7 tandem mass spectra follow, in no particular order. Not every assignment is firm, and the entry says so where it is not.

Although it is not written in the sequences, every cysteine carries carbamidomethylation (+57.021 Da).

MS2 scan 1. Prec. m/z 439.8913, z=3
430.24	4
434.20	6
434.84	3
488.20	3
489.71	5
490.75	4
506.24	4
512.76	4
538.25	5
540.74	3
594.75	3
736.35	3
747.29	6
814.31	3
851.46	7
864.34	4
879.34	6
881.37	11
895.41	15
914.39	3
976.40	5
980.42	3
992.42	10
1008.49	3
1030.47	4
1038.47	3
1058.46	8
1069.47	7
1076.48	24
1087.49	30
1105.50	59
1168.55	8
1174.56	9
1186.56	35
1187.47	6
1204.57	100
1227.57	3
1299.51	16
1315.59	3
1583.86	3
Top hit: IVLLDSSLEYK + a calcium ion in place of two protons (+37.947 Da) (site open)
Confidence: 85%
Other candidates: another sequence or form 15%
Protein's organism: Homo sapiens
Observed mass: 1316.652 Da
Peak assignments:
879.34: y7
992.42: y8
1105.50: y9
1204.57: y10
1008.49: b9
488.20: y8-NH3 2+
1087.49: y9-H2O
1186.56: y10-H2O

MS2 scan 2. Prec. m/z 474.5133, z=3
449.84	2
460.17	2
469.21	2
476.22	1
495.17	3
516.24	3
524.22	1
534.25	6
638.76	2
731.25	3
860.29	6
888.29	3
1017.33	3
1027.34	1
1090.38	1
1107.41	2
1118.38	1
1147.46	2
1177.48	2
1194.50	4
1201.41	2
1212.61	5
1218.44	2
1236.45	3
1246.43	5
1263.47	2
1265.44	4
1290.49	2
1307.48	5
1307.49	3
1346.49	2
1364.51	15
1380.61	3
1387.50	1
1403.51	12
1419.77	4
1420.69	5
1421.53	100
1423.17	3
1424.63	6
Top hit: GGAEQFMEETER with a calcium ion in place of two protons (+37.947 Da); the site is not settled
Confidence: 90%
Protein's organism: Homo sapiens
Observed mass: 1420.518 Da
Peak assignments:
534.25: y4
1107.41: y8
1236.45: y9
1307.49: y10
1364.51: y11
888.29: b8
1017.33: b9
1118.38: b10
516.24: y4-H2O
1090.38: y8-NH3
1218.44: y9-H2O
1346.49: y11-H2O
860.29: a8
1421.53: prec

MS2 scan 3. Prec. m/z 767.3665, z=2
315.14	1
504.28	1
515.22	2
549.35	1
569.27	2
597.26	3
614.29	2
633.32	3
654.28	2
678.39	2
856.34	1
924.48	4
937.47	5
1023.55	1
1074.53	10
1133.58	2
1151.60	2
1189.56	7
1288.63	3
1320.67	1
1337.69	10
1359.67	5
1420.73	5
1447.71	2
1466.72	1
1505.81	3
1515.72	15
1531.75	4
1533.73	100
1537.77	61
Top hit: SSAVDHGSDEVKFR
Confidence: 90%
Modifications: none
Molecular formula: C64H100N20O24
Bond coverage: 8 of 13
Protein's organism: Homo sapiens
Observed mass: 1532.718 Da
Cleavage: one end was not made by the enzyme
Peak assignments:
549.35: y4
678.39: y5
937.47: y8
1074.53: y9
1189.56: y10
1288.63: y11
1359.67: y12
597.26: b6
654.28: b7
856.34: b9
569.27: a6
1533.73: prec

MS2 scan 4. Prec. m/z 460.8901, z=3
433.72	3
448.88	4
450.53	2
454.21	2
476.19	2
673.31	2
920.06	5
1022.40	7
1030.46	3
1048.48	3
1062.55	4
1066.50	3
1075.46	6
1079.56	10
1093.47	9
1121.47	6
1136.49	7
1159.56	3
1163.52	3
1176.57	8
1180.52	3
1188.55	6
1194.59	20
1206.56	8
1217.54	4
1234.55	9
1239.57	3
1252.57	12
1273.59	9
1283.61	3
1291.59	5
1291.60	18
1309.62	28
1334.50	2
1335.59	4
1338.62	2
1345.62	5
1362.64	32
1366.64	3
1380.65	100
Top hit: unidentified
Observed mass: 1379.648 Da

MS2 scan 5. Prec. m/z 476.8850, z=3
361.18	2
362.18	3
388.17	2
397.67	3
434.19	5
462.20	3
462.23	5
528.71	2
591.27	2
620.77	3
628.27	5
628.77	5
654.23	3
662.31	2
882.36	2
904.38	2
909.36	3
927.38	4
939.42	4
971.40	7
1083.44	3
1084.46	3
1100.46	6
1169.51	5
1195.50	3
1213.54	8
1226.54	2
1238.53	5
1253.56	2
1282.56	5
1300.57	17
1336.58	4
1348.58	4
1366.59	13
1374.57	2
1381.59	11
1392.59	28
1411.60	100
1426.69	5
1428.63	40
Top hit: QSLEASLAETEGR plus a potassium ion in place of a proton (+37.956 Da), site not determined
Confidence: 90%
Protein's organism: Homo sapiens
Observed mass: 1427.633 Da
Peak assignments:
361.18: y3
462.23: y4
591.27: y5
662.31: y6
1100.46: y10
1213.54: y11
1300.57: y12
1083.44: y10-NH3
1282.56: y12-H2O
1428.63: prec

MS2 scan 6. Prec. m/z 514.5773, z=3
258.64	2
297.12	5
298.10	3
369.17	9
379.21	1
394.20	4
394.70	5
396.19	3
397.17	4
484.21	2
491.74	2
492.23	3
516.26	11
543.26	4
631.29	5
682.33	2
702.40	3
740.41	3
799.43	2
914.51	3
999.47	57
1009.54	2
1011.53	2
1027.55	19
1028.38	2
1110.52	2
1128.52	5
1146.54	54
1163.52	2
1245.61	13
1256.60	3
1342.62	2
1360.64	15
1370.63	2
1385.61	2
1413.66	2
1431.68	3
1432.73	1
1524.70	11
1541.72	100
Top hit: unidentified
Observed mass: 1540.710 Da

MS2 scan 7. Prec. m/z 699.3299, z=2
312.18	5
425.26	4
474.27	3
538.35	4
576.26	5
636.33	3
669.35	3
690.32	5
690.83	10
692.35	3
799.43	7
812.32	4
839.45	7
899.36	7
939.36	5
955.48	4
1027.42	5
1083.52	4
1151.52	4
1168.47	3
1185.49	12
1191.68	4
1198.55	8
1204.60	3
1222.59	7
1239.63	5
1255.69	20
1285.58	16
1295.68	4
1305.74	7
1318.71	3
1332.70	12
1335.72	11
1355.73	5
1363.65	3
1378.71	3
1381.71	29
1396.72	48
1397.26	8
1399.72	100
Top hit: IVSAQSLAEDDVE, carrying a sodium ion in place of a proton (+21.982 Da) at an undetermined site
Confidence: 40%
Other candidates: another sequence or form 60%
Observed mass: 1396.645 Da
Peak assignments:
812.32: y7
899.36: y8
1027.42: y9
1185.49: y11
1151.52: b11
1168.47: y11-NH3
690.32: prec-H2O 2+

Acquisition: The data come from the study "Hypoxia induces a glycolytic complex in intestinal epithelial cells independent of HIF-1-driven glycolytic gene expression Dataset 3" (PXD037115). This one is from Homo sapiens. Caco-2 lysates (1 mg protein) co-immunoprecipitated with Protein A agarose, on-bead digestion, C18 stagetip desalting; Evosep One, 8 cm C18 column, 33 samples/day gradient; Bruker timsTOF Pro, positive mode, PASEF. The peptides result from digestion with trypsin. Processing: isotope clusters collapsed and converted to charge 1; other peaks left as measured.